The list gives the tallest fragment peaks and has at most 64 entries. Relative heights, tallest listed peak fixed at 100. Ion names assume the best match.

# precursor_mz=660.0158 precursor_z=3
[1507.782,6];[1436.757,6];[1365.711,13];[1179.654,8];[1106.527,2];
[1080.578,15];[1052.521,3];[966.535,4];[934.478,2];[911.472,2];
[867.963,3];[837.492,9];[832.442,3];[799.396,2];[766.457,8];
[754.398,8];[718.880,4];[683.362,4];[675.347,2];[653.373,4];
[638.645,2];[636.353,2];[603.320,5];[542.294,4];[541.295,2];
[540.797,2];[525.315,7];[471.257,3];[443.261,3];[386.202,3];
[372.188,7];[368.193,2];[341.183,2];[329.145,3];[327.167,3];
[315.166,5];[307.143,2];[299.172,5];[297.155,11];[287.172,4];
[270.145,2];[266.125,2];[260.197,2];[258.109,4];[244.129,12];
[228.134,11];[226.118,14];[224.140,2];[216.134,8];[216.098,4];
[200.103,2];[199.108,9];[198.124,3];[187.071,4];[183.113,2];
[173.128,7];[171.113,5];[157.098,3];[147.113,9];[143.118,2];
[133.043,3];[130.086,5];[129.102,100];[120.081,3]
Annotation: 147.113 (y(1)), 260.197 (y(2)), 525.315 (y(4)), 653.373 (y(5)), 766.457 (y(6)), 837.492 (y(7)), 966.535 (y(8)), 1080.578 (y(9)), 540.797 (y(9)^2), 1179.654 (y(10)), 1365.711 (y(12)), 683.362 (y(12)^2), 1436.757 (y(13)), 718.880 (y(13)^2), 1507.782 (y(14)), 754.398 (y(14)^2), 832.442 (y(16)^2), 867.963 (y(17)^2), 911.472 (y(18)^2), 157.098 (b(1)), 244.129 (b(2)), 315.166 (b(3)), 372.188 (b(4)), 471.257 (b(5)), 542.294 (b(6)), 799.396 (b(9)), 130.086 (y(1)-NH3), 636.353 (y(5)-NH3), 226.118 (b(2)-H2O), 297.155 (b(3)-H2O), 129.102 (a(1)), 216.134 (a(2)), 287.172 (a(3)), 443.261 (a(5)), 143.118 (int. VA-CO), 171.113 (int. VA), 187.071 (int. GE), 200.103 (int. AAG), 216.098 (int. SAG), 228.134 (int. AGV), 258.109 (int. AGE), 266.125 (int. QH), 299.172 (int. AGVA), 329.145 (int. AAGE), 541.295 (y(9)^2 isotope)
Top candidate: [+57.0215]-VSAGVAAGEVNEALQHQIK
Conf.: good, 85%
Chemical formula: C84H140N26O29; Mass error: -1.2 ppm; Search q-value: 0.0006; Organism: Trichoplusia ni; Precursor neutral mass: 1977.026 Da; Residues whose order the peaks leave open: G8-E9, H16-Q17

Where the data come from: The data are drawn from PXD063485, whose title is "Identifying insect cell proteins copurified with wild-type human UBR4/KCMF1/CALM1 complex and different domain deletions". Species: Trichoplusia ni. The sample: strain: High Five cells; material: purified recombinant human UBR4/KCMF1/CALM1 complex with copurified insect proteins; extract: HisTrap affinity and size-exclusion purification. Protease: trypsin. Fragmentation by HCD; spectra measured on Orbitrap Exploris 480.